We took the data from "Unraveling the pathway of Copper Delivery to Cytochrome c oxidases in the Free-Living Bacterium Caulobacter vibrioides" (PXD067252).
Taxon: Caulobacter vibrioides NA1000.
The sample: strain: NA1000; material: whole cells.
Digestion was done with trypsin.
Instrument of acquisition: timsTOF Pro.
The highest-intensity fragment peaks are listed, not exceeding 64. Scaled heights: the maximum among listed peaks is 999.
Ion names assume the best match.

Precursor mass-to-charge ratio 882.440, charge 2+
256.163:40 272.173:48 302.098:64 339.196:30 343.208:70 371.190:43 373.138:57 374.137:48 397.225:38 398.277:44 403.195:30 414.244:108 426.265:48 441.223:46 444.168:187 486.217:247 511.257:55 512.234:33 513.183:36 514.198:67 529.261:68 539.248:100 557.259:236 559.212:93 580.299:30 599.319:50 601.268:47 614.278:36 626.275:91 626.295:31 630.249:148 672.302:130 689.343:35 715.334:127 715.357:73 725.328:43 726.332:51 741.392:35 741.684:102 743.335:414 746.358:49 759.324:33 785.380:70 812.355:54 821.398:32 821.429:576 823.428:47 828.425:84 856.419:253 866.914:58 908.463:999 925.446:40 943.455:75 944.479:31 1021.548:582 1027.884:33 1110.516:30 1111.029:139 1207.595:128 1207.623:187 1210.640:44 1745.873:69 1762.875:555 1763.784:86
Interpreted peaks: y2 at 272.173; y3 at 343.208; y4 at 414.244; y7 at 821.429; y8 at 908.463; y9 at 1021.548; y10 at 1207.623; b3 at 256.163; b4 at 371.190; b5 at 486.217; b6 at 557.259; b7 at 743.335; b8 at 856.419; b9 at 943.455; y4-17 at 397.225; y13-17(2+) at 746.358; b6-18 at 539.248; b7-18 at 725.328; b9-18 at 925.446; a6 at 529.261; a8 at 828.425; int. ADD at 302.098; int. YAAP at 403.195
Top candidate: IAADDAWLSPFYAAPR
Match confidence: almost certain, 99%
Formula: C83H118N20O23
Calculated mass: 1762.8679 Da
Cleavages seen: 10 of 15
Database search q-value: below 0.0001
From protein: FAD-linked oxidoreductase (CCNA_01277, A0A0H3C651)
Precursor neutral mass: 1762.865 Da